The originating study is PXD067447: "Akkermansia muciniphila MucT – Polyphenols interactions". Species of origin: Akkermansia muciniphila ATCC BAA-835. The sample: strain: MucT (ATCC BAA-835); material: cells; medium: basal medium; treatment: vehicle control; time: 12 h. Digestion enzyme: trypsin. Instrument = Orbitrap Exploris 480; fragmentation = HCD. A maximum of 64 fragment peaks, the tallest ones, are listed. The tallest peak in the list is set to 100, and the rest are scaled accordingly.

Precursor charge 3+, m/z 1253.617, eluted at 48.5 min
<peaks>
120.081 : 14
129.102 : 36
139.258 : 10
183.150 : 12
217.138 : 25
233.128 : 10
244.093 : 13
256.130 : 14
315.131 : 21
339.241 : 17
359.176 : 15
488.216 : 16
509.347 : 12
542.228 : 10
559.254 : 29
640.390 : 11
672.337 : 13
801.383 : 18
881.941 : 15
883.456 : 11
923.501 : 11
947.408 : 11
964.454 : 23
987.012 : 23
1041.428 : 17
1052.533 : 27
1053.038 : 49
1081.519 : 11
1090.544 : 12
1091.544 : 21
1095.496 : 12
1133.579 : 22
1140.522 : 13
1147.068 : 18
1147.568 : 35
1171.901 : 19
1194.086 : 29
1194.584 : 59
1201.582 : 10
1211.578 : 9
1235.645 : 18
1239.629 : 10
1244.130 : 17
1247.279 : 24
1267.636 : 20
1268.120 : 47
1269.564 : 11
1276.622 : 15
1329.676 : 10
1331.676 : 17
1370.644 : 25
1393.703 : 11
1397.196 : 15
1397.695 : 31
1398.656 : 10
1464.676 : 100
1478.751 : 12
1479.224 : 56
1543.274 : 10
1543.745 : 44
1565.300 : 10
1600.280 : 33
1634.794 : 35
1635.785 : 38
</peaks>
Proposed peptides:
1. MINEALEYMKFPADMPLKGLPVQVCFVGSCTNGR (prob. 0.90)
Formula: C166H264N42O47S5
Monoisotopic mass: 3757.8163 Da
Backbone bonds with an ion: 10 of 33
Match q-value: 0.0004
Protein: 3-isopropylmalate dehydratase large subunit (leuC, B2UPW8)
Protein positions: 318-351
Measured neutral mass: 3757.829 Da
Peak labels: 1635.79 is b14-H2O+; 1147.57 is b20++ isotope; 559.25 is b5+; 1370.64 is b11+; 217.14 is a2+; 964.45 is b8+; 315.13 is internal NEA; 801.38 is b7+; 1147.07 is b20++; 339.24 is internal PLK; 488.22 is b4+; 359.18 is b3+; 120.08 is F immonium; 672.34 is b6+; 509.35 is internal PLKGL; 1095.50 is b9+; 1090.54 is b19++; 1081.52 is b19-H2O++; 947.41 is b8-NH3+; 542.23 is b5-NH3+